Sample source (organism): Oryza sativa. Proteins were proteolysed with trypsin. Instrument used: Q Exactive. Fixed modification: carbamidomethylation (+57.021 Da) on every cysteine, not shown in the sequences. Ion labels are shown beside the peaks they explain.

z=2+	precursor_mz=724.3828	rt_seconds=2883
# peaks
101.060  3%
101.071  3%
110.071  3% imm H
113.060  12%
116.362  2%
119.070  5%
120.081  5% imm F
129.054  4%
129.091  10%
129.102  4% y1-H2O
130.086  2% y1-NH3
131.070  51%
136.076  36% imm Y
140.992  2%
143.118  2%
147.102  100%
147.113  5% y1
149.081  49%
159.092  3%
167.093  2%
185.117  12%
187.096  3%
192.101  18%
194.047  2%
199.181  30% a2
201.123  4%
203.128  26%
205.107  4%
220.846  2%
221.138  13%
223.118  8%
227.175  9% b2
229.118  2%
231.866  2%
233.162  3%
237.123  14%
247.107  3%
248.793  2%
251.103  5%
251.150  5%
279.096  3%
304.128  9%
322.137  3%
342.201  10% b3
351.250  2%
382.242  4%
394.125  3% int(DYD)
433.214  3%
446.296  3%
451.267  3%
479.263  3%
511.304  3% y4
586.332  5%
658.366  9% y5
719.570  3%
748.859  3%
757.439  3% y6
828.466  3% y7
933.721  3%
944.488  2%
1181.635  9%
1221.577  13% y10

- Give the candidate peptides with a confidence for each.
  LLDYDAVFNHLK
Certainty: 99%

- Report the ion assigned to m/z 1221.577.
  What appears at m/z 1221.577 is y10, namely the last 10 residues (DYDAVFNHLK), charge 1+.